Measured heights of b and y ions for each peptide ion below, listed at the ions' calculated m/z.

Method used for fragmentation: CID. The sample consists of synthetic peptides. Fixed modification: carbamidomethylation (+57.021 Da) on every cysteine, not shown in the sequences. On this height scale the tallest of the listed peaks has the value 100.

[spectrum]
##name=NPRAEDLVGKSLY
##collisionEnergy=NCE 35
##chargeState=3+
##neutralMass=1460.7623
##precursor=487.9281
Peak mass Height label
1 182.081 10 y1
2 284.160 1 y5^2
3 333.695 26 y6^2
4 342.159 7 b6^2
5 368.204 1 b3
6 382.197 1 y3
7 390.237 9 y7^2
8 398.701 42 b7^2
9 439.241 17 b4
10 447.750 2 y8^2
11 448.235 81 b8^2
12 476.746 3 b9^2
13 510.292 3 y4
14 567.314 100 y5
15 568.284 33 b5
16 584.309 4 b11^2
17 625.841 2 y11^2
18 640.852 50 b12^2
19 666.382 33 y6
20 674.367 3 y12^2
21 683.311 11 b6
22 779.466 4 y7
23 796.395 32 b7
24 895.463 3 b8
25 952.485 2 b9

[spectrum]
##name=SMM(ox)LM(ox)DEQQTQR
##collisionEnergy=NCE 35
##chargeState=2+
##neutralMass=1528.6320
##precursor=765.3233
Peak mass Height label
1 219.080 5 b2
2 303.178 29 y2
3 366.115 19 b3
4 404.225 100 y3
5 452.710 3 y7^2
6 479.199 16 b4
7 532.284 76 y4
8 626.235 29 b5
9 656.287 81 y10^2
10 660.342 69 y5
11 721.807 9 y11^2
12 741.262 40 b6
13 789.385 43 y6
14 870.304 34 b7
15 904.412 57 y7
16 998.363 34 b8
17 1051.447 69 y8
18 1126.421 41 b9
19 1164.531 33 y9
20 1227.469 16 b10
21 1311.567 21 y10
22 1355.528 24 b11

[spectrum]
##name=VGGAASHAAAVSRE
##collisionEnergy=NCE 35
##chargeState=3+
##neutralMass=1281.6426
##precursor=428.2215
Peak mass Height label
1 157.097 5 b2
2 214.119 1 b3
3 285.156 2 b4
4 326.164 1 b8^2
5 361.683 3 b9^2
6 391.194 4 y3
7 397.201 3 b10^2
8 446.735 2 b11^2
9 464.236 7 y9^2
10 490.262 5 y4
11 499.754 18 y10^2
12 535.273 6 y11^2
13 561.299 4 y5
14 563.784 52 y12^2
15 568.302 1 b13^2
16 592.294 100 y13^2
17 632.336 3 y6
18 703.373 1 y7
19 793.395 1 b10

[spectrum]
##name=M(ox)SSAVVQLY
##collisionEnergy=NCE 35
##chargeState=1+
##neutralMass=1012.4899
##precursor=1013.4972
Peak mass Height label
1 393.144 3 b4
2 423.224 3 y3
3 492.212 14 b5
4 522.292 5 y4
5 591.281 22 b6
6 621.361 3 y5
7 692.398 2 y6
8 719.339 23 b7
9 779.430 5 y7
10 832.423 100 b8

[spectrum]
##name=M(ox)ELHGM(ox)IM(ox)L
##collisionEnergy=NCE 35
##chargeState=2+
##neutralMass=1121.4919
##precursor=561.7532
Peak mass Height label
1 279.137 11 y2
2 390.169 2 b3
3 392.221 6 y3
4 422.688 8 b7^2
5 423.714 3 y7^2
6 496.206 100 b8^2
7 527.228 2 b4
8 539.257 3 y4
9 596.278 1 y5
10 731.285 7 b6
11 733.337 2 y6
12 844.369 22 b7
13 846.421 2 y7
14 991.405 2 b8

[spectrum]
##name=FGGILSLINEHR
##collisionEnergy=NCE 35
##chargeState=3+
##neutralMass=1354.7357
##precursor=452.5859
Peak mass Height label
1 175.119 2 y1
2 205.097 15 b2
3 262.119 7 b3
4 278.135 3 y4^2
5 312.178 4 y2
6 334.677 7 y5^2
7 375.203 9 b4
8 391.219 6 y6^2
9 434.735 21 y7^2
10 441.220 7 y3
11 488.287 3 b5
12 491.277 100 y8^2
13 547.819 14 y9^2
14 555.263 17 y4
15 575.319 2 b6
16 576.330 82 y10^2
17 604.841 96 y11^2
18 668.347 7 y5
19 688.403 5 b7
20 781.432 2 y6
21 868.464 3 y7

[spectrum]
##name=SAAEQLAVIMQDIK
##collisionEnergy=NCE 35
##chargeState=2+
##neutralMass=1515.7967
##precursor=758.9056
Peak mass Height label
1 230.114 1 b3
2 260.197 8 y2
3 359.156 6 b4
4 375.224 16 y3
5 423.741 1 y7^2
6 487.215 10 b5
7 503.282 41 y4
8 515.802 1 y9^2
9 579.831 1 y10^2
10 600.299 32 b6
11 634.323 100 y5
12 644.352 7 y11^2
13 671.336 37 b7
14 679.871 8 y12^2
15 715.390 6 y13^2
16 747.407 92 y6
17 770.404 28 b8
18 846.475 70 y7
19 883.488 58 b9
20 917.512 81 y8
21 1014.529 29 b10
22 1030.597 28 y9
23 1142.587 18 b11
24 1158.655 15 y10
25 1257.614 10 b12
26 1287.698 3 y11
27 1370.698 27 b13